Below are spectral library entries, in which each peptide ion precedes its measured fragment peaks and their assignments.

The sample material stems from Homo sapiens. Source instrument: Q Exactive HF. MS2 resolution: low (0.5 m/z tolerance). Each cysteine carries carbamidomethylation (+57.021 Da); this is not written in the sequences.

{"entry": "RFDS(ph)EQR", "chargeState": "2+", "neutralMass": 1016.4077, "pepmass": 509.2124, "mz_values": [102.1,105.2,109.7,110.1,112.1,113.1,115.1,116.1,129.1,130.1,141.1,147.1,151.2,157.1,158.1,174.3,175.1,186.1,216.4,230.1,240.1,248.8,251.1,268.1,276.2,283.2,283.8,303.7,310.6,313.0,355.2,367.2,411.2,413.2,414.7,419.2,428.2,428.7,437.2,445.2,451.2,455.7,460.2,460.7,482.7,492.2,540.2,599.3,613.3,621.3,704.3,714.3,742.3,743.3,750.3,861.4,915.2], "intensity_values": [11,5,7,24,23,8,15,6,77,5,7,6,5,9,10,5,42,7,7,6,7,5,7,9,47,8,6,9,6,5,8,5,6,18,15,22,100,14,8,8,17,6,51,20,6,14,8,7,11,10,7,25,32,14,14,6,6], "label": ["","","","","","","","","a1","","","","","y1-18","y1-17","","y1","","","","","","y4-98(2+)","","a2","","","","","","","","","","","b3","","","","","","","prec-98(2+)","","","","","y4","","","","y5","","","","y6",""]}
Confidence: 98%